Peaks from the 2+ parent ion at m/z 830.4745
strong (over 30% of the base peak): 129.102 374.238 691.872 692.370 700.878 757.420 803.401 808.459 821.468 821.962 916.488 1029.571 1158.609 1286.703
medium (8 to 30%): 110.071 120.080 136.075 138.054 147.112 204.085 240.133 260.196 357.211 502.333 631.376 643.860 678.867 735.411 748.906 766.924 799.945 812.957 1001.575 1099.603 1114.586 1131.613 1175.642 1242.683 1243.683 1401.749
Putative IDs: {"TPTRFAEIIEKNLK": "99%"}
Modified residues: none
Chemical formula: C75H126N20O22
Precursor mass error: -0.7 ppm
Intensity explained: 69%
Backbone bonds with an ion: 7 of 13
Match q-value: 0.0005
Residues whose order the peaks leave open: T1-E7
What each peak is: 147.11 y1 +K; 260.20 y2 +L; 374.24 y3 +N; 502.33 y4 +K; 631.38 y5 +E; 803.40 b7; 916.49 b8 +I; 1029.57 b9 +I; 1158.61 b10 +E; 1286.70 b11 +K; 643.86 b11^2+; 700.88 b12^2+ +N; 757.42 b13^2+ +L; 129.10 y1-H2O; 357.21 y3-NH3; 691.87 b12-H2O^2+; 692.37 b12-NH3^2+; 748.91 b13-NH3^2+; 1001.58 a9; 821.47 p-H2O^2+; 821.96 p-NH3^2+; 120.08 immonium F

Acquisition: The material is from Homo sapiens. Prep note: protease digestion skipped. Instrument: LTQ Orbitrap, HCD.